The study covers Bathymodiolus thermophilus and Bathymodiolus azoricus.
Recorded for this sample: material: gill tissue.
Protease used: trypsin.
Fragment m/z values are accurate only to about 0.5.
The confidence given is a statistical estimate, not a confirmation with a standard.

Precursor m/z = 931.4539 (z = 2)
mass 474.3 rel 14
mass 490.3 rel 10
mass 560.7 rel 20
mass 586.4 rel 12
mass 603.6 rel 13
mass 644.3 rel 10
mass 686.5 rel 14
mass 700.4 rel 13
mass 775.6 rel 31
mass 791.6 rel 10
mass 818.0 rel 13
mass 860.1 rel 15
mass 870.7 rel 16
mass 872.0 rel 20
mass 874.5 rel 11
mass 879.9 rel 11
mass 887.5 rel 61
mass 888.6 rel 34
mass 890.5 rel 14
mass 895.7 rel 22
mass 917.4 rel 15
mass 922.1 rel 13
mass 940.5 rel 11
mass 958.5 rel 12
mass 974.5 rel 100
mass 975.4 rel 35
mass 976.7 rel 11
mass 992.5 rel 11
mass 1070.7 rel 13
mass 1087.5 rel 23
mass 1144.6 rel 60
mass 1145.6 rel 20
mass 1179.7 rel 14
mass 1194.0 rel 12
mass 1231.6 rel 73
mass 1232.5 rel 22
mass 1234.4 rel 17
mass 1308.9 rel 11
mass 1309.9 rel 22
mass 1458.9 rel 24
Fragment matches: 974.5 is y8, 1231.6 is y11, 887.5 is y7, 1144.6 is y10, 975.4 is y8 13C, 775.6 is b8, 1087.5 is y9, 1232.5 is y11 13C, 1145.6 is y10 13C, 870.7 is b9-H2O, 1179.7 is b12, 603.6 is a6, 700.4 is b7-H2O, 1308.9 is b13, 490.3 is a5
Likeliest peptide: ALGYILSGISGM[Oxidation]ETYDR
Posterior probability: 99%
Modifications: oxidation on M12
Elemental formula: C81H128N20O28S
Mass error: +0.3 ppm
Matched intensity: 57%
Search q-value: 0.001
Order not shown by the fragments: A1-L6, G11-M12, T14-R17